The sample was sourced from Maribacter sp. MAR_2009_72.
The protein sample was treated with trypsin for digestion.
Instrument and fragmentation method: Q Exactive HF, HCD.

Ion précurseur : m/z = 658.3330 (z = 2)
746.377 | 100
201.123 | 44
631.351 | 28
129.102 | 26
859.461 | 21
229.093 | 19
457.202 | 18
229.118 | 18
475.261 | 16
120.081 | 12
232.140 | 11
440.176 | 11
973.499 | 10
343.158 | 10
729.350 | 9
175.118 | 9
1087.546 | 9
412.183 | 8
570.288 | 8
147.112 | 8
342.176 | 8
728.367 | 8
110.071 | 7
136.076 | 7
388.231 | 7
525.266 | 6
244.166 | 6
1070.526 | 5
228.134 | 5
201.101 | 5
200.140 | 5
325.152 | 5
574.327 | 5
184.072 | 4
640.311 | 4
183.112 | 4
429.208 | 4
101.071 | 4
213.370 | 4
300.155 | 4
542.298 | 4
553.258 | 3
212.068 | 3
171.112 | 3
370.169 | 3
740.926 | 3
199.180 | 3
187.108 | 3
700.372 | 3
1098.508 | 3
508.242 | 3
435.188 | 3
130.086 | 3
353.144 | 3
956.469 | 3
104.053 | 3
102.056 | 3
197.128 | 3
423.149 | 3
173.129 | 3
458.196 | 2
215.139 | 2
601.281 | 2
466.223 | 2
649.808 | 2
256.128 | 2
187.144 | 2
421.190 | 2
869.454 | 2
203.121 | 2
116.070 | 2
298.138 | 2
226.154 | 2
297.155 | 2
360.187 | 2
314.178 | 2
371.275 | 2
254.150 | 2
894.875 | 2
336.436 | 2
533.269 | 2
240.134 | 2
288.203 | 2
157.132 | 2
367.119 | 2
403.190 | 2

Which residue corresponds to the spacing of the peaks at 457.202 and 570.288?
Observed 113.086, residue mass 113.084, matched to leucine or isoleucine (L/I).

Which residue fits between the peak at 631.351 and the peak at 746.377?
Peak-to-peak difference 115.026; matches asparagine (N) with deamidation, residue mass 115.027.

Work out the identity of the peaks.
175.118: y1
187.108: internal VS
200.140: internal IN-CO
201.123: a2
228.134: internal IN
229.093: internal NN
229.118: b2
232.140: y2
314.178: y3-NH3
325.152: b3-H2O
342.176: internal INN
343.158: b3
388.231: y4
429.208: a4
440.176: b4-NH3
457.202: b4
475.261: y5
553.258: b5-NH3
570.288: b5
574.327: y6
631.351: y7
728.367: y8-H2O
729.350: y8-NH3
746.377: y8
859.461: y9
956.469: y10-NH3
973.499: y10
1070.526: y11-NH3
1087.546: y11

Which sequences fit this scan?
DINNIN[+0.9840]GVSGVGR [0.99]